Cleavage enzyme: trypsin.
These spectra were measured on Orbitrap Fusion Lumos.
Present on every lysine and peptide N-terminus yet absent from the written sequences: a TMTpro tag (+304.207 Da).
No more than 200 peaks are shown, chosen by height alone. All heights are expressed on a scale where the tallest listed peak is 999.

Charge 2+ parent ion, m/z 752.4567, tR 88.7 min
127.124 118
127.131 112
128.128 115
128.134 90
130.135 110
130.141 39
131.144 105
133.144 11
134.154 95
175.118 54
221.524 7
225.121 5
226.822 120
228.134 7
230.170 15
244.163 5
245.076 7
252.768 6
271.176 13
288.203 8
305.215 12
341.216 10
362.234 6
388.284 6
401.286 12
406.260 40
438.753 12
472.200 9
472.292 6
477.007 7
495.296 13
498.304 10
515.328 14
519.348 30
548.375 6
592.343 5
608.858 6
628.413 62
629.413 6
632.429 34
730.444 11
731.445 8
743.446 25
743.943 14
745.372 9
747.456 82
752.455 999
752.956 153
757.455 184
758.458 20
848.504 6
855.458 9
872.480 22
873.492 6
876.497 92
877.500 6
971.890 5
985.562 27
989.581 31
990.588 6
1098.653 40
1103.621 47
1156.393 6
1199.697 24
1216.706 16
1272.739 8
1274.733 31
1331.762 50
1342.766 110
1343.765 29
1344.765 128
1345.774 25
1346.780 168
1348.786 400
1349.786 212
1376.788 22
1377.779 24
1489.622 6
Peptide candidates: {"TLIDELNLLR": "very high"}
PTMs: only the fixed ones
Theoretical neutral mass: 1502.8993 Da
Mass error: -0.3 ppm
Cleavages seen: 9 of 9
Precursor neutral mass: 1502.899 Da
Residues the ladder does not order: none
What each peak is:
127.124  reporter
127.131  reporter
128.128  reporter
128.134  reporter
130.135  reporter
130.141  reporter
131.144  reporter
133.144  reporter
134.154  reporter
175.118  y1
228.134  LN internal
245.076  DE internal
271.176  y2-NH3
288.203  y2
305.215  whole tag
341.216  LNL internal
401.286  y3
406.260  b1
472.200  DELN internal
498.304  y4-NH3
515.328  y4
519.348  b2
628.413  y5
629.413  y5 13C
632.429  b3
743.446  parent-H2O++
743.943  parent-H2O++ 13C
747.456  b4
752.455  parent++
752.956  parent++ 13C
757.455  y6
758.458  y6 13C
848.504  a5
855.458  y7-NH3
872.480  y7
876.497  b5
877.500  b5 13C
985.562  y8
989.581  b6
990.588  b6 13C
1098.653  y9
1103.621  b7
1216.706  b8